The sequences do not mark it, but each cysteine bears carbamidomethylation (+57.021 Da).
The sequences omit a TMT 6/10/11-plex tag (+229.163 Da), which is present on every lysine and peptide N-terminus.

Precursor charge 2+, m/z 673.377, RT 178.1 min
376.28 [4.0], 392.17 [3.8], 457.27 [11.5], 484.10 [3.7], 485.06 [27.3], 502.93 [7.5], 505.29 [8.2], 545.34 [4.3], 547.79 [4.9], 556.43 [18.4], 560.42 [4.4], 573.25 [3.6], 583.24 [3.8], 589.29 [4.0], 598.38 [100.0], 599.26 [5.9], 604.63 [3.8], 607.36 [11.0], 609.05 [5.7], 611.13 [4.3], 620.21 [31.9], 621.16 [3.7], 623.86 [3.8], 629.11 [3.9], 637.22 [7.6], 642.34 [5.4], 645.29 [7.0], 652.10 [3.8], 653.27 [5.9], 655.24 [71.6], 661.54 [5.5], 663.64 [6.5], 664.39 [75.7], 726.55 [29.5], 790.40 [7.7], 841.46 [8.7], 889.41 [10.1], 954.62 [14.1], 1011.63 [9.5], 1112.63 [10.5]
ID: GAVVGIDLGTTN
P(correct): 99%
PTMs: only the fixed ones; Chemical formula: C55[13C]4H101N14[15N]O20; Calculated mass: 1344.7452 Da; Share of listed intensity explained: 43%; Cleavages seen: 7 of 11; Residues whose order the peaks leave open: G1-V3, G5-I6, T11-N12
Fragment annotation: {"y(4)": 392.17, "b(3)": 457.27, "y(5)": 505.29, "b(4)": 556.43, "y(6)": 620.21, "y(6) M+1": 621.16, "precursor-18(2+)": 664.39, "b(6)": 726.55, "y(8)": 790.40, "b(7)": 841.46, "y(9)": 889.41, "b(8)": 954.62, "b(9)": 1011.63, "b(10)": 1112.63}

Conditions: The biological source of the sample is Rattus norvegicus. Experimental condition: strain: Han Wistar (RjHan:WI); time: 12 weeks on diet; diet: CDAA and CSAA animals mixed in one TMT plex. Protein digestion was performed with trypsin. These are CID spectra acquired on Orbitrap Fusion Lumos. Fragments were measured at unit resolution, so match them within 0.5 m/z.